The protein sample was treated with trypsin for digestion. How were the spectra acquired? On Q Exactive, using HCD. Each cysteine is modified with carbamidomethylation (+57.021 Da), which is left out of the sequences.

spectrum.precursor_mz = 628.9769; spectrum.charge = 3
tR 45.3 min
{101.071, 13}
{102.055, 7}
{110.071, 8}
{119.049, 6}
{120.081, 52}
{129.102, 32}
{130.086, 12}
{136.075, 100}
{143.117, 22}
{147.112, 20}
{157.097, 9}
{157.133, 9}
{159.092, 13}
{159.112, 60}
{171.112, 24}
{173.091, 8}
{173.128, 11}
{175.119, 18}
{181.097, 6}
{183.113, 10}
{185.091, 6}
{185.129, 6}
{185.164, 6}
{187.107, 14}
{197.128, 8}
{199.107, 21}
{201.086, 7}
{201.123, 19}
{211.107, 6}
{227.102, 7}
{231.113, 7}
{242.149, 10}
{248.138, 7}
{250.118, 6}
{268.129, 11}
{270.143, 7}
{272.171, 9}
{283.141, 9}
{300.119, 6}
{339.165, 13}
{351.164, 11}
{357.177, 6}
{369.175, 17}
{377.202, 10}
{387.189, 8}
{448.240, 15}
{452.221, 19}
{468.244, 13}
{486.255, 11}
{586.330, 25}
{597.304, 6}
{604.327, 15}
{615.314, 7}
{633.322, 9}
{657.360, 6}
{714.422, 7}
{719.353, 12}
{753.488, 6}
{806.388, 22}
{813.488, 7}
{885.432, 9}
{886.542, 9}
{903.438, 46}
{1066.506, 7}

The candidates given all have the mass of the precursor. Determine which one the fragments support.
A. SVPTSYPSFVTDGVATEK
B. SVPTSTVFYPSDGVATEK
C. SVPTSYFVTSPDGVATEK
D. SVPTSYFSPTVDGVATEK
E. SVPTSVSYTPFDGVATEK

Option: B; peptide: SVPTSTVFYPSDGVATEK.

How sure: very strong, 98%
Peak identities: 102.055 E immonium, 120.081 F immonium, 129.102 y1-H2O, 130.086 y1-NH3, 136.075 Y immonium, 143.117 internal VA-CO, 147.112 y1, 157.097 internal GV, 159.112 a2, 171.112 internal VA, 173.091 internal AT, 173.128 internal TV-CO, 181.097 internal PT-H2O, 183.113 internal TV-H2O, 185.091 internal PS, 187.107 b2, 197.128 internal VP, 199.107 internal PT, 201.123 internal TV, 300.119 internal PSD, 377.202 y3, 387.189 internal PTST, 448.240 y4, 452.221 y9++, 486.255 internal PTSTV, 604.327 y6, 633.322 internal PTSTVF, 719.353 y7, 806.388 y8, 885.432 y9-H2O, 903.438 y9, 1066.506 y10